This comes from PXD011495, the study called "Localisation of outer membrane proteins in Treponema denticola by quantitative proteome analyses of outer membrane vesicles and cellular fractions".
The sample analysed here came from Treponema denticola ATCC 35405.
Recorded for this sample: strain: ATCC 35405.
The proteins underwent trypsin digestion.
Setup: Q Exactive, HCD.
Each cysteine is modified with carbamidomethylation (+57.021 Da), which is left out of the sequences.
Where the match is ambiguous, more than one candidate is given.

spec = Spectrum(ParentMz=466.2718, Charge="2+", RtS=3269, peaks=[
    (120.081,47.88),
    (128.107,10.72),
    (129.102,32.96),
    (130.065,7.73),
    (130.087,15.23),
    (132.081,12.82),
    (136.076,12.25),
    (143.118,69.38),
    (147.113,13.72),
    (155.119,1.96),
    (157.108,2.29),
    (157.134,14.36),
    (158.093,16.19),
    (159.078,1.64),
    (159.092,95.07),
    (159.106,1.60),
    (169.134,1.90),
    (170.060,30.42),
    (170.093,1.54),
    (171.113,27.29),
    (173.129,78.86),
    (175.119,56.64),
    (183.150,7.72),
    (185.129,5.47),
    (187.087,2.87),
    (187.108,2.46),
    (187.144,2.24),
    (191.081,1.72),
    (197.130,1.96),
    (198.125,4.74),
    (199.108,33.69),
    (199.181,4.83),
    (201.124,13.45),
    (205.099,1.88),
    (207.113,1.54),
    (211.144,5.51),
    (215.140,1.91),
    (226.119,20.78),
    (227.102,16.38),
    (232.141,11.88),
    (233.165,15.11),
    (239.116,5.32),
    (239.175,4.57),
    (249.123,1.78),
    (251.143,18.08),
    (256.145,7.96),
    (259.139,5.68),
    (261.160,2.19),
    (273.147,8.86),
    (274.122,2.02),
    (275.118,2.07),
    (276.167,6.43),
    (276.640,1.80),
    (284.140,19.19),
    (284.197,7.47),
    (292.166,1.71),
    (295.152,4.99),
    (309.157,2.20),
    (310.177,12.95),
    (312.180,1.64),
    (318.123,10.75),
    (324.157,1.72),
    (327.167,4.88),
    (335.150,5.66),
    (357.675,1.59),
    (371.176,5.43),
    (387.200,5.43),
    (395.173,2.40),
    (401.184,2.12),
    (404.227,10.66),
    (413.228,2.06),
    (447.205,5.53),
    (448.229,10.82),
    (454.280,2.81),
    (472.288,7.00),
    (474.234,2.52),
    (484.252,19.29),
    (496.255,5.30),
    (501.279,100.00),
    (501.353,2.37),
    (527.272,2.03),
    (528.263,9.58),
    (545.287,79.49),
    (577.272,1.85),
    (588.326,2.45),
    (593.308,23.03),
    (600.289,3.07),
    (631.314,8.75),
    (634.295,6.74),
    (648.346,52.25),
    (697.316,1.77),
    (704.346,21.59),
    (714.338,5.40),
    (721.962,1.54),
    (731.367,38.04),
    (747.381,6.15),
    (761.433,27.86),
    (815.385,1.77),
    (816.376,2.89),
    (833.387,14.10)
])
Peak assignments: 175.12 is y1+ +R, 276.17 is y2+ +T, 404.23 is y3+ +Q, 501.28 is y4+ +P, 251.14 is y4++, 648.35 is y5+ +F, 761.43 is y6+ +I, 171.11 is b2+ +GI, 284.20 is b3+ +I, 157.11 is y1-H2O+, 158.09 is y1-NH3+, 259.14 is y2-NH3+, 387.20 is y3-NH3+, 484.25 is y4-NH3+, 143.12 is a2+, 309.16 is int. PQT-H2O, 327.17 is int. PQT, 474.23 is int. FPQT, 120.08 is immonium F
Hits:
- GIIFPQTR (confident)
PTMs: none; Calculated mass: 930.5287 Da; Precursor mass error: +0.4 ppm; Explained intensity: 36%; From protein: TPR domain protein (TDE_1092, Q73NR0); Protein positions: 1007-1014; Observed mass: 930.529 Da; Order taken from the database: G1-I2